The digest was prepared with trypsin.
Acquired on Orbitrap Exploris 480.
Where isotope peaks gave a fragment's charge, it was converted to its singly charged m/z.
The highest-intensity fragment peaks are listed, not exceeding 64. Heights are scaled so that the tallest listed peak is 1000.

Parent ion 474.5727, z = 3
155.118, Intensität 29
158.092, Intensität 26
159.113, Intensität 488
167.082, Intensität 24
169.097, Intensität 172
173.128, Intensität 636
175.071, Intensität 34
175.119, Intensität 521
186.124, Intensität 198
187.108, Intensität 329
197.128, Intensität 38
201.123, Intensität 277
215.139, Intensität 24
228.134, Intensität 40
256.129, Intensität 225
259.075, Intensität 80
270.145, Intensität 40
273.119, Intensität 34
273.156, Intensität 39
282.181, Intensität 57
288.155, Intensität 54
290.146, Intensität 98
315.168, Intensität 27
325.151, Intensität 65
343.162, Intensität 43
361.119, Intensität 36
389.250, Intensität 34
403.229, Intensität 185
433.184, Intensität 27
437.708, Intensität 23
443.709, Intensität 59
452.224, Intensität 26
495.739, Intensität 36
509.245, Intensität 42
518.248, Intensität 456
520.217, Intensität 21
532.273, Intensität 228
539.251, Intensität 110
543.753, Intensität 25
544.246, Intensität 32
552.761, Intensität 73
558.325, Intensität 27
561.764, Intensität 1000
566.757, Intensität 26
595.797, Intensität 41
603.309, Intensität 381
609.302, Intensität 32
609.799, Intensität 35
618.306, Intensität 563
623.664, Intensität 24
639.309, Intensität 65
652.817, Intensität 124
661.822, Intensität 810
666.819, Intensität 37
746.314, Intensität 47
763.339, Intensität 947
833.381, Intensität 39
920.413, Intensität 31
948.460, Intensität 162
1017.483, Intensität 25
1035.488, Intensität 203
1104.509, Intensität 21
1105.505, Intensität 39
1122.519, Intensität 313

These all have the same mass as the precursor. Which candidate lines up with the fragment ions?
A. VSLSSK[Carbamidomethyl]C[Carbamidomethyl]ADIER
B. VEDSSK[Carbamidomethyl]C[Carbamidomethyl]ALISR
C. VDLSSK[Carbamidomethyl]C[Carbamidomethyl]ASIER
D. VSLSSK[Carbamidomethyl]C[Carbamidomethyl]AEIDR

VSLSSK[Carbamidomethyl]C[Carbamidomethyl]AEIDR, labeled D. For the b and y ions, the match counts are 12 for A, 2 for B, 3 for C and 14 for D.

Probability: 0.90
Fragment ions: 175.12 (y1) | 290.15 (y2) | 403.23 (y3) | 532.27 (y4) | 603.31 (y5) | 763.34 (y6) | 948.46 (y7) | 1035.49 (y8) | 518.25 (y8^2) | 1122.52 (y9) | 561.76 (y9^2) | 618.31 (y10^2) | 661.82 (y11^2) | 187.11 (b2) | 158.09 (y1-NH3) | 273.12 (y2-NH3) | 746.31 (y6-NH3) | 1017.48 (y8-H2O) | 509.25 (y8-H2O^2) | 1104.51 (y9-H2O) | 552.76 (y9-H2O^2) | 609.30 (y10-H2O^2) | 609.80 (y10-NH3^2) | 652.82 (y11-H2O^2) | 169.10 (b2-H2O) | 282.18 (b3-H2O) | 159.11 (a2) | 173.13 (int(SL-CO)) | 175.07 (int(SS)) | 201.12 (int(SL)) | 270.15 (int(SLS-H2O)) | 273.16 (int(SK[Carbamidomethyl])) | 288.16 (int(SLS)) | 361.12 (int(C[Carbamidomethyl]AE)) | 433.18 (int(SK[Carbamidomethyl]C[Carbamidomethyl])) | 520.22 (int(SSK[Carbamidomethyl]C[Carbamidomethyl]))